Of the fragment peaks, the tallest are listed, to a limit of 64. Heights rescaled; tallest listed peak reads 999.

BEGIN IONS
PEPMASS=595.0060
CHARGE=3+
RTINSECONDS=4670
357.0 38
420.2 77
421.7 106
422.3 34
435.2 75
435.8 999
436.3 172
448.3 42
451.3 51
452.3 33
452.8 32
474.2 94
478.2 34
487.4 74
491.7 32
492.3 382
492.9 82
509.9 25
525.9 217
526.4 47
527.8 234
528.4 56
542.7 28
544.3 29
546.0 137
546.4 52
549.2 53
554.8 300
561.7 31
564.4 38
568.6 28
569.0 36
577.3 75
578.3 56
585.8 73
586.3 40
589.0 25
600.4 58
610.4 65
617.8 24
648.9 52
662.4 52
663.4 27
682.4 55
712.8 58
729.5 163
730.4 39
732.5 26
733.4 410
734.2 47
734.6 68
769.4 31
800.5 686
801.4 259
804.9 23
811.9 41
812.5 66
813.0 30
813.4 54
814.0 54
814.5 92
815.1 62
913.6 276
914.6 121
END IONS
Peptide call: (tmtpro)-DELAHIAELQIAR [99%]
Modifications: a TMTpro tag on the N-terminus | Chemical formula: C72[13C]7H132N20[15N]2O24 | Monoisotopic mass: 1781.9960 Da | Error: +0.1 ppm | Matched intensity: 61% | Bonds covered: 9 of 12 | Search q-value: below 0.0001 | Protein: Chaperone protein ClpB (clpB, A0A291QCB4) | Location: 773-785 | Organism: Streptomyces formicae
Peak identities: 420.2 [b1] | 435.8 [b5²⁺] | 487.4 [y4] | 492.3 [b6²⁺] | 525.9 [y9²⁺] | 527.8 [b7²⁺] | 549.2 [b2] | 600.4 [y5] | 662.4 [b3] | 663.4 [b3 isotope] | 682.4 [y12²⁺] | 729.5 [y6] | 730.4 [y6 isotope] | 733.4 [b4] | 734.2 [b4 isotope] | 800.5 [y7] | 801.4 [y7 isotope] | 913.6 [y8] | 914.6 [y8 isotope]

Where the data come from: The sample analysed here came from Streptomyces formicae. Conditions of this sample: material: whole-cell biomass; medium: SFM agar; time: 5 days growth. The proteins were cleaved with trypsin. Fragmentation: CID; instrument: Orbitrap Eclipse. Fragments were measured at unit resolution, so match them within 0.5 m/z.